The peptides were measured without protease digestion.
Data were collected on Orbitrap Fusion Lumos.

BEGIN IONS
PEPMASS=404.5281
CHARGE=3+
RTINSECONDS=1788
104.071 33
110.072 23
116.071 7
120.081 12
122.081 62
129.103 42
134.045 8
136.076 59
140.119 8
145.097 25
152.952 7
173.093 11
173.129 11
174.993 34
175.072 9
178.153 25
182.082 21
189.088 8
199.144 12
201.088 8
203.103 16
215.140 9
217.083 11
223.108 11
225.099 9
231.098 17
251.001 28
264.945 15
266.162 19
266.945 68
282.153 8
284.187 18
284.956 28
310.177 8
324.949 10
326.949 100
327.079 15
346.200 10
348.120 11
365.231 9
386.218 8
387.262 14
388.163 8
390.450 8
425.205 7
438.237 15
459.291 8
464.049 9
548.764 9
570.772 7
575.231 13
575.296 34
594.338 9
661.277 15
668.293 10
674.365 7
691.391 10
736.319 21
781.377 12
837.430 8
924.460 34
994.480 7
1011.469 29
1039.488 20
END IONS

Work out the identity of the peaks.
182.08 (y1 +Y) | 438.24 (y3 +KQ) | 575.30 (y4 +H) | 674.37 (y5 +V) | 837.43 (y6 +Y) | 924.46 (y7 +S) | 1039.49 (y8 +D) | 570.77 (y9^2 +T) | 173.09 (b2 +AT) | 145.10 (a2) | 365.23 (internal VHK) | 110.07 (H immonium) | 136.08 (Y immonium)

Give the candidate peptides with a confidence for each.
{"ATDSYVHKQY": "99%"}